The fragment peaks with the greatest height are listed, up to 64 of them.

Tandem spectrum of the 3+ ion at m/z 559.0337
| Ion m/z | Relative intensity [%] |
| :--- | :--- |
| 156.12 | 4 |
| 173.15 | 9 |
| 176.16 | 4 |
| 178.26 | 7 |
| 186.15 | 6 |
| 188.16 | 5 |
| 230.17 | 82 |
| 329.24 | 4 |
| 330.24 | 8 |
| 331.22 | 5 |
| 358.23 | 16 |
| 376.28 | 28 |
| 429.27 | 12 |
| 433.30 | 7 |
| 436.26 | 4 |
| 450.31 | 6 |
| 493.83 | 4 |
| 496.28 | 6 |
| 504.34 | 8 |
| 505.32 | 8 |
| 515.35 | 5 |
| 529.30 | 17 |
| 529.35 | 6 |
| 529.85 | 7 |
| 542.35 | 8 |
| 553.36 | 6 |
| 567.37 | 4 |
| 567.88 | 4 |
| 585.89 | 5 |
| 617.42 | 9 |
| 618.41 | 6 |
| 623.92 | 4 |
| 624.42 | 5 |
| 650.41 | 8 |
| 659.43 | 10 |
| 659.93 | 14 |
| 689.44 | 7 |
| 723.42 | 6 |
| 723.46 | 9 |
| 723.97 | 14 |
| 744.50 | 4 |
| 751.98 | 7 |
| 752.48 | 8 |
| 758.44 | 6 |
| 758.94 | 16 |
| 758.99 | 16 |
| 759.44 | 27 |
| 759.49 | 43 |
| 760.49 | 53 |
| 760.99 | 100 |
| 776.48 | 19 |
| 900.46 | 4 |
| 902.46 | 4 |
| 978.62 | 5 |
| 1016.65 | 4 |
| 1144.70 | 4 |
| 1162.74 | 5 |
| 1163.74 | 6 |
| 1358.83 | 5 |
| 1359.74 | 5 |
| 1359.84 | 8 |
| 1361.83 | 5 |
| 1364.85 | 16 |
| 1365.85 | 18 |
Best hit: [TMT6plex]-QALK[TMT6plex]SALEK[TMT6plex]
Certainty: 0.99
Modifications: a TMT 6/10/11-plex tag on the N-terminus, a TMT 6/10/11-plex tag on K4 and a TMT 6/10/11-plex tag on K9
Chemical formula: C67[13C]12H138N15[15N]3O20
Precursor mass error: +8.6 ppm
Matched intensity: 36%
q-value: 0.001
Observed mass: 1674.079 Da
Annotation: {"230.17": "whole tag", "376.28": "y1", "776.48": "y5", "358.23": "b1", "659.93": "y8^2 13C", "429.27": "b2", "659.43": "y8^2", "650.41": "b8^2", "330.24": "a1", "542.35": "b3", "505.32": "y2", "689.44": "y4", "529.85": "b6^2 13C", "618.41": "y3", "450.31": "b4^2", "553.36": "parent-NH3^3", "529.35": "b6^2", "585.89": "b7^2", "624.42": "y7^2 13C", "567.88": "y6^2 13C", "623.92": "y7^2", "493.83": "b5^2", "567.37": "y6^2"}

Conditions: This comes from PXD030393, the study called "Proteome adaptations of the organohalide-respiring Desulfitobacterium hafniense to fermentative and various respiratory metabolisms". Origin (species): Desulfitobacterium hafniense DCB-2. Protein digestion was performed with trypsin. The fragmentation method was HCD, and the measurements were made on Orbitrap Fusion Lumos.